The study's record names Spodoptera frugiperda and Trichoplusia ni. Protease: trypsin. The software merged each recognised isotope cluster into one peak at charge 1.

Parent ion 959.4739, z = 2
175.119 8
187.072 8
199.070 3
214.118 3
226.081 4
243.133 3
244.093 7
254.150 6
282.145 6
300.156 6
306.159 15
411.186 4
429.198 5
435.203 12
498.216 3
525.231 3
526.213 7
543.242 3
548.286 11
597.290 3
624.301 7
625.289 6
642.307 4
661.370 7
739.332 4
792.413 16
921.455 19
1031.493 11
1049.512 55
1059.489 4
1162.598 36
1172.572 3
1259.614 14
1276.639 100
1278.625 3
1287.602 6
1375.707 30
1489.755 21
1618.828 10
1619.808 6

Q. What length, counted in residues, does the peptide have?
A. Residues: 16.

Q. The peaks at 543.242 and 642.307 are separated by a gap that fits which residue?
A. Here the gap is 99.065, a match for valine (V) with its residue mass of 99.068.

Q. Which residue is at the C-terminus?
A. Arginine (R)

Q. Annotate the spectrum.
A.
* 175.119 = y1
* 187.072 = b2
* 214.118 = NV internal
* 226.081 = EN-18 internal
* 243.133 = IE internal
* 244.093 = EN internal
* 282.145 = b3-18
* 300.156 = b3
* 306.159 = y2
* 411.186 = b4-18
* 429.198 = b4
* 435.203 = y3
* 525.231 = b5-18
* 526.213 = b5-17
* 543.242 = b5
* 548.286 = y4
* 624.301 = b6-18
* 625.289 = b6-17
* 642.307 = b6
* 661.370 = y5
* 739.332 = b7-17
* 792.413 = y6
* 921.455 = y7
* 1031.493 = y8-18
* 1049.512 = y8
* 1162.598 = y9
* 1259.614 = y10-17
* 1276.639 = y10
* 1375.707 = y11
* 1489.755 = y12

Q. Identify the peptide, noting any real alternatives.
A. EGIENVNIQEMLLEMR
Probability correct: 99%
Other possibilities: none close